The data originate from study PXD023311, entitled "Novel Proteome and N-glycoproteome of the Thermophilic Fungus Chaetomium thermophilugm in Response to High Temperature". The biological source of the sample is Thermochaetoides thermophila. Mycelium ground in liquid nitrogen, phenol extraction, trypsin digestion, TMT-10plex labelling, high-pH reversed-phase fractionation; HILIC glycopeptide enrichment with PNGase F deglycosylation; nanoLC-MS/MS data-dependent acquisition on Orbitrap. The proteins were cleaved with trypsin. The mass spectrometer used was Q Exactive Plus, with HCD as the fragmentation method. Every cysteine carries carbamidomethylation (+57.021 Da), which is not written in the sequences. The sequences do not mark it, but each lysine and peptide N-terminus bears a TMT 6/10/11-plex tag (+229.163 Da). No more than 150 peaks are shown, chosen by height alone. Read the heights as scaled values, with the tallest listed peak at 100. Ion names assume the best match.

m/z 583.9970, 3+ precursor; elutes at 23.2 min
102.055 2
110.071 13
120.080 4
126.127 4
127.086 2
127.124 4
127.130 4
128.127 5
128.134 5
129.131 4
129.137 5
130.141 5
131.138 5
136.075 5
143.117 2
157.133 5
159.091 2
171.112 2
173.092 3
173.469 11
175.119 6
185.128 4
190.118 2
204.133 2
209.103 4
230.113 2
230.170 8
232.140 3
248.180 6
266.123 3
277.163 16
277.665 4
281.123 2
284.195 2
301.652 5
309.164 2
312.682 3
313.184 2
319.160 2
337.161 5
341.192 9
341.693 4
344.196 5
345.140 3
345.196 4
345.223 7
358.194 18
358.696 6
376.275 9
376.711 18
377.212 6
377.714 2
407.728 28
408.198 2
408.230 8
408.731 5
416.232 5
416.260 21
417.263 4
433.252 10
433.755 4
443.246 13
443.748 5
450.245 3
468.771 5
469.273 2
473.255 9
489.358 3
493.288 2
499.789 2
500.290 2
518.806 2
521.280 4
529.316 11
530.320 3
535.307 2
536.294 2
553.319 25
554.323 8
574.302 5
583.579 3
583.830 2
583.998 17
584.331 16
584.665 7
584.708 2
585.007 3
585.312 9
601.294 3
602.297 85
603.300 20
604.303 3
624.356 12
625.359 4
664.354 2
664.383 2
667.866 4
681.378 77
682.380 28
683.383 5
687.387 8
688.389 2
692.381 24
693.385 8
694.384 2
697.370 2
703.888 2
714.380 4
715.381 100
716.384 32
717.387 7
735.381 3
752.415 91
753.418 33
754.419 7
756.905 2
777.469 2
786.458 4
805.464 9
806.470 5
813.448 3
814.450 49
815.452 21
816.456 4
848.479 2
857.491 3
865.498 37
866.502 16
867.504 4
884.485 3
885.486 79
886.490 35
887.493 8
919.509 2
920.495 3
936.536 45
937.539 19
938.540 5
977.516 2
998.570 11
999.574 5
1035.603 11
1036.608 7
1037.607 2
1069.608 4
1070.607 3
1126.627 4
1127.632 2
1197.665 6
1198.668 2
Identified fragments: 175.119 (y1 +R), 232.140 (y2 +G), 345.223 (y3 +L), 416.260 (y4 +A), 553.319 (y5 +H), 277.163 (y5++), 624.356 (y6 +A), 312.682 (y6++), 681.378 (y7 +G), 341.192 (y7++), 752.415 (y8 +A), 376.711 (y8++), 865.498 (y9 +L), 433.252 (y9++), 936.536 (y10 +A), 468.771 (y10++), 1035.603 (y11 +V), 473.255 (b2 +DQ), 602.297 (b3 +E), 715.381 (b4 +I), 814.450 (b5 +V), 885.486 (b6 +A), 998.570 (b7 +L), 1069.608 (b8 +A), 1126.627 (b9 +G), 1197.665 (b10 +A), 667.866 (b11++ +H), 536.294 (y5-NH3), 664.354 (y7-NH3), 735.381 (y8-NH3), 848.479 (y9-NH3), 919.509 (y10-NH3), 697.370 (b4-H2O), 574.302 (a3), 687.387 (a4), 786.458 (a5), 857.491 (a6), 583.998 (precursor+++), 143.117 (internal VA-CO), 157.133 (internal AL-CO), 171.112 (internal VA), 185.128 (internal AL), 209.103 (internal AH), 266.123 (internal GAH), 284.195 (internal IVA), 313.184 (internal ALAG), 337.161 (internal AGAH), 102.055 (immonium E), 110.071 (immonium H), 230.170 (whole tag), 126.127 (tag reporter), 127.124 (tag reporter), 127.130 (tag reporter), 128.127 (tag reporter), 128.134 (tag reporter), 129.131 (tag reporter), 129.137 (tag reporter), 130.141 (tag reporter), 131.138 (tag reporter), 277.665 (y5++ M+1), 341.693 (y7++ M+1), 377.212 (y8++ M+1), 377.714 (y8++ M+2), 417.263 (y4 M+1), 433.755 (y9++ M+1), 469.273 (y10++ M+1), 554.323 (y5 M+1), 584.331 (precursor+++ M+1), 584.665 (precursor+++ M+2), 603.300 (b3 M+1), 604.303 (b3 M+2), 625.359 (y6 M+1), 682.380 (y7 M+1), 683.383 (y7 M+2), 688.389 (a4 M+1), 716.384 (b4 M+1), 717.387 (b4 M+2), 753.418 (y8 M+1), 754.419 (y8 M+2), 815.452 (b5 M+1), 816.456 (b5 M+2), 866.502 (y9 M+1), 867.504 (y9 M+2), 886.490 (b6 M+1), 887.493 (b6 M+2), 937.539 (y10 M+1), 938.540 (y10 M+2), 999.574 (b7 M+1), 1036.608 (y11 M+1), 1037.607 (y11 M+2), 1070.607 (b8 M+1), 1127.632 (b9 M+1), 1198.668 (b10 M+1)
Suggested sequence: DQEIVALAGAHALGR [0.99]
Modifications: only the fixed ones
Calculated monoisotopic mass: 1748.9736 Da
Precursor error: -2.5 ppm
Source protein: Peroxidase (CTHT_0054130, G0SBM7)
Organism: Chaetomium thermophilum